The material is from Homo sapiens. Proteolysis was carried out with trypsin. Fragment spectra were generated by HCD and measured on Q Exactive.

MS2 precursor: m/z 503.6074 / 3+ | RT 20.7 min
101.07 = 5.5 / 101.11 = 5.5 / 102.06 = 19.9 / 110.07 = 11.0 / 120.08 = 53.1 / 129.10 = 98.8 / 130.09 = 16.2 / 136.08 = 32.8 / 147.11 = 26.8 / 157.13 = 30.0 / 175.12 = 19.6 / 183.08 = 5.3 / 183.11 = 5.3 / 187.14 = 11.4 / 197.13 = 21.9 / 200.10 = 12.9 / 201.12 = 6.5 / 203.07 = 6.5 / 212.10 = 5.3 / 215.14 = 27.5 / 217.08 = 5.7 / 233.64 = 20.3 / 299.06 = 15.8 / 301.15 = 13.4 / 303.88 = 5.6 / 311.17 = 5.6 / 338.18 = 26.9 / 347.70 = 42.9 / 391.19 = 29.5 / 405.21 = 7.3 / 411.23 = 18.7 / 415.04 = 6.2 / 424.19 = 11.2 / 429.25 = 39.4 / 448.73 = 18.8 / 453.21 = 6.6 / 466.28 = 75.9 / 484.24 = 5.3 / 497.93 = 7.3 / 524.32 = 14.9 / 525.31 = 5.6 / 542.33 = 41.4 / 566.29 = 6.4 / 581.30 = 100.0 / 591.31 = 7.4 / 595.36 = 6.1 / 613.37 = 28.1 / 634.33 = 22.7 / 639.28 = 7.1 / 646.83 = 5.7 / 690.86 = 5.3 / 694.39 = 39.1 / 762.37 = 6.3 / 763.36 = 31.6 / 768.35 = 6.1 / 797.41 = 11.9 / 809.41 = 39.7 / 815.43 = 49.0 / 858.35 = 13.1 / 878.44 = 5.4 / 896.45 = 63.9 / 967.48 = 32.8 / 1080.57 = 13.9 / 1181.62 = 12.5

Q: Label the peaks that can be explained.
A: 101.07 (imm(Q)), 101.11 (a1+), 129.10 (y1-H2O+), 130.09 (y1-NH3+), 136.08 (imm(Y)), 147.11 (y1+), 183.11 (b2-NH3+), 187.14 (internal-TL-CO), 197.13 (internal-TL-H2O), 200.10 (internal-AQ), 203.07 (internal-SD), 215.14 (internal-TL), 233.64 (y3++), 301.15 (internal-AQT), 311.17 (b3-NH3+), 347.70 (y5++), 405.21 (y6++), 411.23 (b4-H2O+), 429.25 (b4+), 448.73 (y7++), 466.28 (y3+), 484.24 (y8++), 497.93 (p-NH3+++), 524.32 (b5-H2O+), 525.31 (b5-NH3+), 542.33 (b5+), 581.30 (y4+), 591.31 (y10++), 595.36 (b6-H2O+), 613.37 (b6+), 646.83 (y11-NH3++), 690.86 (y12++), 694.39 (y5+), 797.41 (b8-H2O+), 809.41 (y6+), 815.43 (b8+), 878.44 (y7-H2O+), 896.45 (y7+), 967.48 (y8+), 1080.57 (y9+), 1181.62 (y10+)

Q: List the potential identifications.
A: KAQTLASDLDYRK
Confidence: 0.99

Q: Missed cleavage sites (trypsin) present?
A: Uncut after K1 and R12; total 2.